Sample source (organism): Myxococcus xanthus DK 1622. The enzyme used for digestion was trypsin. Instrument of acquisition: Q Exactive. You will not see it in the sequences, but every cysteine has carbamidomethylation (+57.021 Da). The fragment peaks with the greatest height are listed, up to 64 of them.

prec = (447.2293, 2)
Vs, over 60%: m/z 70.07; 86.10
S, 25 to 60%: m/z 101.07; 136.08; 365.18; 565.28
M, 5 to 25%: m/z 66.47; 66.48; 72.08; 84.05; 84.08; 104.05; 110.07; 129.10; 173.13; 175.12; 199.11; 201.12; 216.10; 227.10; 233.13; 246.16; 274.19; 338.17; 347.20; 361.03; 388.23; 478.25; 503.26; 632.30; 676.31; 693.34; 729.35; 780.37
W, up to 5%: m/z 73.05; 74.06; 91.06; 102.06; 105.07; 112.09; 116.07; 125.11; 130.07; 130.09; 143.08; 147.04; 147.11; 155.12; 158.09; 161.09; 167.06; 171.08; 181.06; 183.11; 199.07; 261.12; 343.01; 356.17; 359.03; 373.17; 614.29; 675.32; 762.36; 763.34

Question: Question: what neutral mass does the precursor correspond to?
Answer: First m/z − 1.00728, then × 2: 892.444 Da.

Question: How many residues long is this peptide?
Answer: 8 residues.

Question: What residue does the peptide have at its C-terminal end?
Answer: The residue is arginine (R).

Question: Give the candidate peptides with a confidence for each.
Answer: LSQSMTAR (prob. 0.99)

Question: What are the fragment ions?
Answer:
175.12 → y1
246.16 → y2
347.20 → y3
478.25 → y4
565.28 → y5
693.34 → y6
780.37 → y7
201.12 → b2
158.09 → y1-NH3
675.32 → y6-H2O
676.31 → y6-NH3
338.17 → y6-H2O^2
762.36 → y7-H2O
763.34 → y7-NH3
183.11 → b2-H2O
173.13 → a2
216.10 → internal SQ
74.06 → immonium T
84.05 → immonium Q-NH3
86.10 → immonium L/I
101.07 → immonium Q
104.05 → immonium M
112.09 → immonium R-NH3

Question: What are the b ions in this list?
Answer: b2.